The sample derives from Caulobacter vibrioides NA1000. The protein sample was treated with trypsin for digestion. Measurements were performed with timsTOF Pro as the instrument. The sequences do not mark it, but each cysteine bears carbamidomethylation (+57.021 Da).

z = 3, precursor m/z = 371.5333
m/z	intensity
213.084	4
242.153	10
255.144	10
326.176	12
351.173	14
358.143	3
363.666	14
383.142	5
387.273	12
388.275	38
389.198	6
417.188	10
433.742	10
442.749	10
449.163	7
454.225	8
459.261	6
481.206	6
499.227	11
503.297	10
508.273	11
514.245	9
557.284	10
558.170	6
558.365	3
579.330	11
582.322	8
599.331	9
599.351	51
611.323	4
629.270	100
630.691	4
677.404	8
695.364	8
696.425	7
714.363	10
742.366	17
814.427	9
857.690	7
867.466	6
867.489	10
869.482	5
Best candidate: PMERPDLVR
How sure: 0.99
Modified residues: none; Chemical formula: C47H81N15O14S; Calculated mass: 1111.5808 Da; Bonds covered: 5 of 8; Peptide ends: one end was not made by the enzyme
Matched peaks: 358.143 (b3+) | 363.666 (b6++) | 387.273 (y3+) | 433.742 (y7-H2O++) | 442.749 (y7++) | 508.273 (y8++) | 514.245 (b4+) | 582.322 (y5-NH3+) | 599.351 (y5+) | 867.466 (y7-NH3+)